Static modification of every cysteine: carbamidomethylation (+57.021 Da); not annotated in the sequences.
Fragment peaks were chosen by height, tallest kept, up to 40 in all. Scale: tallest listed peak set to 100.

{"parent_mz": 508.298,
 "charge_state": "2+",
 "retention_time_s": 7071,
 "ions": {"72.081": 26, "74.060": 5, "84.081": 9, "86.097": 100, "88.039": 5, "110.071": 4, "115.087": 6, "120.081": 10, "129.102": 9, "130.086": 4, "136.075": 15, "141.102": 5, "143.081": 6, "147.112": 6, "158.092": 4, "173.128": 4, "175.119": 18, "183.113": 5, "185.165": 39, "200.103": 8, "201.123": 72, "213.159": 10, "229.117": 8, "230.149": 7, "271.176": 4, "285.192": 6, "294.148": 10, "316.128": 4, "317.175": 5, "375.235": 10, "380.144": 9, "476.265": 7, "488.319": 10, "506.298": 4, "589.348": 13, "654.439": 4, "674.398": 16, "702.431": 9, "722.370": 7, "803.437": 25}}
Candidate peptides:
* LVEWISLR - 99%
Mods: none
Molecular formula: C48H78N12O12
Explained intensity: 67%
Cleavages seen: 5 of 7
Order taken from the database: L1-V2, S6-L7
What each peak is: y1 +R = 175.119 | y3 +SL = 375.235 | y4 +I = 488.319 | y5 +W = 674.398 | y6 +E = 803.437 | b2 +LV = 213.159 | y1-17 = 158.092 | y2-17 = 271.176 | a2 = 185.165 | int(IS-28) = 173.128 | int(IS-18) = 183.113 | int(IS) = 201.123 | int(VE) = 229.117 | int(EW) = 316.128 | immonium V = 72.081 | immonium L/I = 86.097

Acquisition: Species sampled: Schistosoma mansoni. Sample conditions: material: male head; time: adult, 45 days after mouse infection; sex: male. Protein digestion was performed with trypsin.